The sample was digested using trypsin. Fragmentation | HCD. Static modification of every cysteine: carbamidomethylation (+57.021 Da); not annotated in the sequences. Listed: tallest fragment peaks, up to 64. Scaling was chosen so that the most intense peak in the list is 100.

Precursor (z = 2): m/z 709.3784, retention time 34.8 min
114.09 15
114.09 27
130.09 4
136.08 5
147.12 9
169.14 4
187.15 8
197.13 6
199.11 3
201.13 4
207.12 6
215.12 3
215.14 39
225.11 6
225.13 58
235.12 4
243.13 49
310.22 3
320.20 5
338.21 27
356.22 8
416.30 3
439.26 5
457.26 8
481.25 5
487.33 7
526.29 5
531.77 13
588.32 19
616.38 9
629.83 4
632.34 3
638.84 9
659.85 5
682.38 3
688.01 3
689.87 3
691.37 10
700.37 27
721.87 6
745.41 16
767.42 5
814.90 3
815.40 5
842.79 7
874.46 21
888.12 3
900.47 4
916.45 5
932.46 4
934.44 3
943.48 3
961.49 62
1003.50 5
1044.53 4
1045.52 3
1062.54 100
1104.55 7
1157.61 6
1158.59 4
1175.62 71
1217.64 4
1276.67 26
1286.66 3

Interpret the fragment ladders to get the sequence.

With a charge of 2+, the precursor at m/z 709.3784 amounts to 1416.742 Da as a neutral molecule.

The y ions, taken from the C-terminus, build up from water plus a proton (19.018):
y? 416.30: +397.28 = an open gap
y? 487.33: +71.03 = A
y? 616.38: +129.05 = E
y? 745.41: +129.03 = E
y? 874.46: +129.05 = E
y? 961.49: +87.03 = S
y? 1062.54: +101.05 = T
y? 1175.62: +113.08 = L/I
y? 1276.67: +101.05 = T
What is left from the last y ion to MH+: 141.08 = V with the terminal +42.01

The b ions, taken from the N-terminus, build up from a proton (1.007):
b2 243.13: +242.12 = a mass that would fit E + L/I, or K + N
b3 356.22: +113.09 = L/I
b4 457.26: +101.04 = T

Putting the steps together: (+42.01)-VTLTSEEEA{397.28}. This is not a full sequence. L is written for L/I.

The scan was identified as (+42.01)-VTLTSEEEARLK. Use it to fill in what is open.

Gap 397.28 -> RLK (397.280)
Whole peptide: calculated 1416.746 Da, measured 1416.742.

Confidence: 99%
Assignments:
  416.30 y3
  487.33 y4
  616.38 y5
  745.41 y6
  874.46 y7
  961.49 y8
  481.25 y8^2
  1062.54 y9
  531.77 y9^2
  1175.62 y10
  588.32 y10^2
  1276.67 y11
  638.84 y11^2
  243.13 b2
  356.22 b3
  457.26 b4
  943.48 y8-H2O
  1044.53 y9-H2O
  1045.52 y9-NH3
  1157.61 y10-H2O
  1158.59 y10-NH3
  629.83 y11-H2O^2
  338.21 b3-H2O
  700.37 precursor-H2O^2